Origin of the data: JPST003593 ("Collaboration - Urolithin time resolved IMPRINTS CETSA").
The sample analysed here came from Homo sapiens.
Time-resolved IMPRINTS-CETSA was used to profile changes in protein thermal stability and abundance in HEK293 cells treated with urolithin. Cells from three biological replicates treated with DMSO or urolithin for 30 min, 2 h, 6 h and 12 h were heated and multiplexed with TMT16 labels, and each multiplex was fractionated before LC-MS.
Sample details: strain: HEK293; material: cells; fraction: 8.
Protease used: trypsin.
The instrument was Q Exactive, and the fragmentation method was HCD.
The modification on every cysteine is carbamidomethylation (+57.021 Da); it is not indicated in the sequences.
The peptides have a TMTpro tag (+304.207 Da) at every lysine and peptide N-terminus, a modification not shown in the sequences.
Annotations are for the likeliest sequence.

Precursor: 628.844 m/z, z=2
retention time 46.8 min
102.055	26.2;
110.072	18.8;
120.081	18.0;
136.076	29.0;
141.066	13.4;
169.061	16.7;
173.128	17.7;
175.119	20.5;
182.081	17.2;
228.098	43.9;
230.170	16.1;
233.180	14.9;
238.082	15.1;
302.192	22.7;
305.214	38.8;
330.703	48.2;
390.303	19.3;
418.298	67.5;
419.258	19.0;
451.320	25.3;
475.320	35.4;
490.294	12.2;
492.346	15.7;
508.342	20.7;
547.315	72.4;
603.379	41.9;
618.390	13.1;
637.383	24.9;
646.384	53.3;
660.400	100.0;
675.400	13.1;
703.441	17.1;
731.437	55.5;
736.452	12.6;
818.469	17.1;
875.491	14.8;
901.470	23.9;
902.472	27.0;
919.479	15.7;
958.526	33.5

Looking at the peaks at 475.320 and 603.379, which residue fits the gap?
The separation is 128.059, consistent with glutamine (Q) at residue mass 128.059.

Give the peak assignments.
136.08 → Imm-Y
182.08 → y1
305.21 → cleaved tag
390.30 → a1
418.30 → b1
475.32 → b2
603.38 → b3
660.40 → b4
703.44 → a5
731.44 → b5
818.47 → b6
875.49 → b7
958.53 → b8-18

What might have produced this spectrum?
{"IGQGASGTVY": "99%"}